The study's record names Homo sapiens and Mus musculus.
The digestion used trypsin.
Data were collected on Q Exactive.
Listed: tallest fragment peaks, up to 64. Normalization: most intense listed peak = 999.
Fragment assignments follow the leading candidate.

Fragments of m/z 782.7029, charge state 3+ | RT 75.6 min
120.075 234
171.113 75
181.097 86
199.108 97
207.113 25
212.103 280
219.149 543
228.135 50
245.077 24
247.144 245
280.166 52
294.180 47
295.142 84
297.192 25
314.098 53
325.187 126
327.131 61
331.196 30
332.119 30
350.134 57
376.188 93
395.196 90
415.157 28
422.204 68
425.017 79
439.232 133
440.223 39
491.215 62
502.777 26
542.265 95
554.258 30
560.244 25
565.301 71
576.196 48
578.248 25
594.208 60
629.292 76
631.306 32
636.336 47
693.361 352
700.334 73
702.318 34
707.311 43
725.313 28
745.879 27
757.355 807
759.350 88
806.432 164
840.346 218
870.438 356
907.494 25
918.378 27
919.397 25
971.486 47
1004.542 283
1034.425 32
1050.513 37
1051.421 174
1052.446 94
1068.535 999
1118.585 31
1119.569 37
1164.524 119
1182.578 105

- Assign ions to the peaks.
  y10 1068.535 | y7 757.355 | a2 219.149 | y8 870.438 | y7-CH4SO 693.361 | y10-CH4SO 1004.542 | int(PN) 212.103 | b2 247.144 | b7 840.346 | b9 1051.421 | int(PNIN) 439.232 | int(PNI) 325.187 | b10 1164.524 | y11 1182.578 | int(PT) 199.108 | y4 542.265 | b3 376.188 | y3 395.196 | int(PT-H2O) 181.097 | y5 629.292 | int(IG) 171.113 | y6 700.334 | y5-CH4SO 565.301 | b4 491.215 | int(DPN) 327.131 | int(DSF) 350.134 | int(NI) 228.135 | y9 971.486 | y6-CH4SO 636.336 | b6-H2O 707.311 | y10-H2O 1050.513 | b9-NH3 1034.425 | y11-CH4SO 1118.585 | y3-CH4SO 331.196 | b6 725.313 | b5 578.248 | y9-CH4SO 907.494 | b8-H2O 919.397 | b5-H2O 560.244 | int(ED) 245.077

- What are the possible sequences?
  FVEDSFDPNINPTIGASFM[Oxidation]TK (99%)

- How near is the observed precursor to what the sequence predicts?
  Error in ppm: -0.7 (calculated m/z 782.7035).

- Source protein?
  Ras-related protein Rab-22A (RAB22A, Q9UL26, Homo sapiens), residues 25 to 45; the same sequence is also encoded elsewhere (other genes: 1).